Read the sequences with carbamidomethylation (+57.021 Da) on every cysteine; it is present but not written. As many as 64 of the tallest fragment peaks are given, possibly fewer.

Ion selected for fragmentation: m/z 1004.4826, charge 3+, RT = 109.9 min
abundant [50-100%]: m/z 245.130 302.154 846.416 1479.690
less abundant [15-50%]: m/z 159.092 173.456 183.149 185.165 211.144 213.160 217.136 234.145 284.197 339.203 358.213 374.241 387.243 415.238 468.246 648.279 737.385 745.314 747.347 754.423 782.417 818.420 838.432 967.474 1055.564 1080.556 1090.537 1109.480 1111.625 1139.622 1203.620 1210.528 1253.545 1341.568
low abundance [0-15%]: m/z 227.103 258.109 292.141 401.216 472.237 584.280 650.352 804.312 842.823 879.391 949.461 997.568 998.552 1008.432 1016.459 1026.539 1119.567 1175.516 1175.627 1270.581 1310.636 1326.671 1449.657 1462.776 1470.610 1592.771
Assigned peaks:
234.145 → y2
339.203 → int PIQ
358.213 → int PFL
468.246 → int PIQE
472.237 → b9^2
584.280 → b6-CH4SO
648.279 → b6
747.347 → b7
782.417 → b8-CH4SO
818.420 → a8
846.416 → b8
879.391 → y7
1008.432 → y8
1026.539 → b10-CH4SO
1090.537 → b10
1109.480 → y9
1139.622 → b11-CH4SO
1175.627 → a11
1203.620 → b11
1210.528 → y10
1341.568 → y11
1470.610 → y12
ID: RM(ox)GATDVVPFLPIQEMTTEECNEISK
Confidence: 0.99
Chemical formula: C127H207N33O45S3
Precursor mass error: +5.8 ppm
Intensity explained: 36%
Protein's organism: Fusobacterium nucleatum
Residues the ladder does not order: R1-D6, P12-Q14, E20-I24, S25-K26
Likely interfering peptide: MIGILPEMTESEIVESTK (2+), giving b2 245.130, b3 302.154, b4 415.238, b7 754.423, y13 1479.690, y14 1592.771

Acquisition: The biological source of the sample is Fusobacterium nucleatum subsp. nucleatum ATCC 23726. Peptides were produced with trypsin as the protease. Instrument = Orbitrap Fusion; fragmentation = HCD.